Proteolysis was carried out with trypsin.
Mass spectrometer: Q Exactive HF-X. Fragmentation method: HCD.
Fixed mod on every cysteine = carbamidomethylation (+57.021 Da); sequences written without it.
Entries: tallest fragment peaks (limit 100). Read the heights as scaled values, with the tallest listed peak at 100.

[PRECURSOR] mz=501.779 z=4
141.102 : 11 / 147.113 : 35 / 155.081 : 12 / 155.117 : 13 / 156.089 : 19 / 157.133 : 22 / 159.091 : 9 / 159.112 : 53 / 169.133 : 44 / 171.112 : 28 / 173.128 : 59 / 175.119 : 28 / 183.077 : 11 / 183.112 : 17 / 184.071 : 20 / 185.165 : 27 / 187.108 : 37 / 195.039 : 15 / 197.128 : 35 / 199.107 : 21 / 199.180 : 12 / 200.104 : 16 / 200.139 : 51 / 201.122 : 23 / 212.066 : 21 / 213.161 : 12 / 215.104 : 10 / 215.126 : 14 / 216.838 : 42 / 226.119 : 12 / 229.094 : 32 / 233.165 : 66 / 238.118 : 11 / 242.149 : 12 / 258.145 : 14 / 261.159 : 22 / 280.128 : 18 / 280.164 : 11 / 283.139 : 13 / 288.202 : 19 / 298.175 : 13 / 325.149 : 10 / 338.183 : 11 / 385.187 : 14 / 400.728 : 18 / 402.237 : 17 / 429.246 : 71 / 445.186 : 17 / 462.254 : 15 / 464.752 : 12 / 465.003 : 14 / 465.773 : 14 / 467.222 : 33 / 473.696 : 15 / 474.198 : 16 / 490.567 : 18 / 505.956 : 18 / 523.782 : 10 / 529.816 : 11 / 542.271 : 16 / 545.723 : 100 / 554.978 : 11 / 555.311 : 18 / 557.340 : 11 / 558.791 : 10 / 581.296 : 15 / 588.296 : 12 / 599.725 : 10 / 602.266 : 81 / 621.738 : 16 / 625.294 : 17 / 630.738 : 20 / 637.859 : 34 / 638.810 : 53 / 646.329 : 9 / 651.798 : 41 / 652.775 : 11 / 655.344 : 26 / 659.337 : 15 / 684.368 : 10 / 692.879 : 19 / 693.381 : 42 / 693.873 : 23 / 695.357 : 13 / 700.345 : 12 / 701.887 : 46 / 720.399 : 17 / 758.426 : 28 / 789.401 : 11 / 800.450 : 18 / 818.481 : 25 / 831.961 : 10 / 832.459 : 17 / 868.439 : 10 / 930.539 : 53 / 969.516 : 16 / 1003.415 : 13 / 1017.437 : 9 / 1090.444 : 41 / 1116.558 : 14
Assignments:
mz,ion
147.11,y_1
212.07,b_2-NH3
215.13,y_4++
229.09,b_2
258.15,y_2-NH3
283.14,int PGQ
325.15,b_3-NH3
429.25,y_4
465.77,y_8++
505.96,y_13+++
529.82,y_9++
554.98,y_14+++
555.31,y_14+++ isotope
557.34,y_5
637.86,y_11++
692.88,y_12-H2O++
701.89,y_12++
720.40,y_6
758.43,y_13++
831.96,y_14++
832.46,y_14++ isotope
930.54,y_8
Call: NNIFIQTDKPIYKPGQK
ID confidence: 99%
Modifications: none | Monoisotopic mass: 2003.0840 Da | Bonds covered: 11 of 16 | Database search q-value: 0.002 | Precursor neutral mass: 2003.087 Da | Termini: one end was not made by the enzyme | Order not fixed by the main ion series: T7-D8, P10-I11, P14-Q16